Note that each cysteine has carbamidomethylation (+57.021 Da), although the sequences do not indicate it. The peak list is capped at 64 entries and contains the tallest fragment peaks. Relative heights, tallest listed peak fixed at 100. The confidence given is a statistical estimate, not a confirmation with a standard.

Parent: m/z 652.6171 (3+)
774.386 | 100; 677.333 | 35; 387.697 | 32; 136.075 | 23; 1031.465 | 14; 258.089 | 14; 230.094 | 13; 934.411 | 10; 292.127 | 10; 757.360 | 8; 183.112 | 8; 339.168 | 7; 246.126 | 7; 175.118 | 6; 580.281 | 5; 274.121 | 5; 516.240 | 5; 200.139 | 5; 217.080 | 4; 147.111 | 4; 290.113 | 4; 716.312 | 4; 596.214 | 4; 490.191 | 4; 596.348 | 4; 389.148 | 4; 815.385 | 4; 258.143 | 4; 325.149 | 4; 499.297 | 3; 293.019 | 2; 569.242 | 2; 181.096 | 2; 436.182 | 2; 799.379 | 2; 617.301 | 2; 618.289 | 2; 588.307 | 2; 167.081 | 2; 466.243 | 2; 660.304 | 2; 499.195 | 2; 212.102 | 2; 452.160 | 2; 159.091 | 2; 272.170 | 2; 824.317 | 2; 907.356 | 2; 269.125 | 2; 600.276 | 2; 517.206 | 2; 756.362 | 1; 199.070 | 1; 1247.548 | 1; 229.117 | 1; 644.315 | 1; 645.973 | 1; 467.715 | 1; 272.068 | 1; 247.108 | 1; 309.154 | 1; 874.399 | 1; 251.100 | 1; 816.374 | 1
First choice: GSYQCIDTPCPPNYQR (prob. 0.99)
Modified residues: only the fixed ones; Chemical formula: C82H122N24O28S2; Mass error: -0.4 ppm; Explained intensity: 83%; Bonds covered: 11 of 15; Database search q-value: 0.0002; From protein: Hemicentin-1 (HMCN1, Q96RW7); Residues: 5494-5509; Organism: Homo sapiens; Order not shown by the fragments: G1-Q4, Y14-Q15
Peak assignments:
774.386 | 100 = y6; 677.333 | 35 = y5; 387.697 | 32 = y6 2+; 136.075 | 23 = imm Y; 1031.465 | 14 = y8; 258.089 | 14 = PC internal; 230.094 | 13 = PC-CO internal; 934.411 | 10 = y7; 292.127 | 10 = YQ internal; 757.360 | 8 = y6-NH3; 183.112 | 8 = ?; 339.168 | 7 = y5 2+; 246.126 | 7 = CI-CO internal; 175.118 | 6 = y1; 580.281 | 5 = y4; 274.121 | 5 = CI internal; 516.240 | 5 = y8 2+; 200.139 | 5 = ?; 217.080 | 4 = DT internal; 147.111 | 4 = ?; 290.113 | 4 = b3-H2O; 716.312 | 4 = ?; 596.214 | 4 = b5; 490.191 | 4 = CIDT internal; 596.348 | 4 = ?; 389.148 | 4 = CID internal; 815.385 | 4 = ?; 258.143 | 4 = ?; 325.149 | 4 = ?; 499.297 | 3 = ?; 293.019 | 2 = ?; 569.242 | 2 = ?; 181.096 | 2 = ?; 436.182 | 2 = b4; 799.379 | 2 = ?; 617.301 | 2 = ?; 618.289 | 2 = ?; 588.307 | 2 = ?; 167.081 | 2 = ?; 466.243 | 2 = y3; 660.304 | 2 = y5-NH3; 499.195 | 2 = ?; 212.102 | 2 = PN internal; 452.160 | 2 = YQC internal; 159.091 | 2 = ?; 272.170 | 2 = ?; 824.317 | 2 = b7; 907.356 | 2 = b8-H2O; 269.125 | 2 = ?; 600.276 | 2 = PPNYQ internal; 517.206 | 2 = QCID internal; 756.362 | 1 = ?; 199.070 | 1 = DT-H2O internal; 1247.548 | 1 = y10; 229.117 | 1 = ID internal; 644.315 | 1 = ?; 645.973 | 1 = ?; 467.715 | 1 = y7 2+; 272.068 | 1 = ?; 247.108 | 1 = ?; 309.154 | 1 = PPN internal; 874.399 | 1 = ?; 251.100 | 1 = SY internal; 816.374 | 1 = ?

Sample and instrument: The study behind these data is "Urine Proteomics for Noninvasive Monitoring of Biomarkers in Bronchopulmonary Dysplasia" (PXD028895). The sample derives from Homo sapiens. Conditions of this sample: material: urine; time: within 72 hours of birth; extract: MStern Blotting tryptic digest. The proteins had been digested by trypsin. How were the spectra acquired? On Q Exactive, using HCD.